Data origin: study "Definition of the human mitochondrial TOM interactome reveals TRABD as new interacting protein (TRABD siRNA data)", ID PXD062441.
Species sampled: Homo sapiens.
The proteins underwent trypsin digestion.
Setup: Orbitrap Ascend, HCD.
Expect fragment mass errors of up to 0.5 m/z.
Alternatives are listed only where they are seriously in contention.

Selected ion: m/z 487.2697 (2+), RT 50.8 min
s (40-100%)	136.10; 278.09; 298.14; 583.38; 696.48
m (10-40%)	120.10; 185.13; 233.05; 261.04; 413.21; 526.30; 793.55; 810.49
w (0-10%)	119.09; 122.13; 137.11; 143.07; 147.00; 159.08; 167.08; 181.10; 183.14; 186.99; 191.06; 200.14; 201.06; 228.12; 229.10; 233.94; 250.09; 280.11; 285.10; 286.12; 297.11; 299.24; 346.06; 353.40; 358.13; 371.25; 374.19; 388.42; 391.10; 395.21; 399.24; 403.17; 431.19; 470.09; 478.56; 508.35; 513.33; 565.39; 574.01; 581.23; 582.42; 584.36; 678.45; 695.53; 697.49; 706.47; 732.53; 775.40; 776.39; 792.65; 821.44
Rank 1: YNLGLDLR(+10) (0.99)
Formula: C37[13C]6H70N8[15N]4O13 | Calculated mass: 972.5268 Da | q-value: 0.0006
Peak identities: y1-H2O+ (167.08); y1+ (185.13); a2+ (250.09); b2-NH3+ (261.04); b2+ (278.09); y2+ (298.14); b3-NH3+ (374.19); b3+ (391.10); y3-H2O+ (395.21); y3+ (413.21); b4-NH3+ (431.19); y4-H2O+ (508.35); y4+ (526.30); y5-H2O+ (565.39); y5+ (583.38); y5+ M+1 (584.36); y6-H2O+ (678.45); y6+ (696.48); y6+ M+1 (697.49); y7+ (810.49)